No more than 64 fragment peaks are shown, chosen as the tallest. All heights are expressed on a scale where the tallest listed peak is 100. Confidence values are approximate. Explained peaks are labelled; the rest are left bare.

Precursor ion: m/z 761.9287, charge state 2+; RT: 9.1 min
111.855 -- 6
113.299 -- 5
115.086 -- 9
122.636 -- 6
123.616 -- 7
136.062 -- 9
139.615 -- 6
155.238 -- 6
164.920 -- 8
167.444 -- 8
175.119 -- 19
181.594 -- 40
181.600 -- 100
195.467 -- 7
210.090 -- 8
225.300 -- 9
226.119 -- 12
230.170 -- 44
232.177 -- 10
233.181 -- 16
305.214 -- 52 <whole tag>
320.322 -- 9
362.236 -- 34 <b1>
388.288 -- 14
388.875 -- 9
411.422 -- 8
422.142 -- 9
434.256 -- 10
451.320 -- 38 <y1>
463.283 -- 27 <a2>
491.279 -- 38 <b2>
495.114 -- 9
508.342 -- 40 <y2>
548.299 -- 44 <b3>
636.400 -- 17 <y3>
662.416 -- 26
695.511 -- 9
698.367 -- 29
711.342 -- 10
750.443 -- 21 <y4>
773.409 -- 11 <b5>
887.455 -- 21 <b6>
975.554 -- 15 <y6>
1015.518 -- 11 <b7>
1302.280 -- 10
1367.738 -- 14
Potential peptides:
- (tmtpro)-GEGPQNQGK(tmtpro), probability 99%
Elemental formula: C52[13C]14H109N15[15N]4O21
Monoisotopic mass: 1521.8397 Da
Explained intensity: 43%
Bonds covered: 7 of 8
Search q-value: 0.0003
Protein: Ribosome-binding protein 1 (Rrbp1, Q99PL5)
Order taken from the database: P4-Q5

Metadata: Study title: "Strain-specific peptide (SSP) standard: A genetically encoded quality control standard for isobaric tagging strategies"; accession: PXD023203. Taxon: Mus musculus. Mouse liver proteins digested with trypsin, peptides labelled with TMTpro 16-plex, pooled 1:1 across channels, C18 SPE; Orbitrap Eclipse LC-MS with hrMS2, SPS-MS3 or RTS-MS3 acquisition, with or without FAIMS. The sample: material: liver; mixed channels: liver from 8 mouse strains (129S1/SvImJ, A/J, C57BL/6J, CAST/EiJ, NOD/ShiLtJ, NZO/HlLtJ, PWK/PhJ, WSB/EiJ). Protease: trypsin. Instrument: Orbitrap Eclipse, HCD.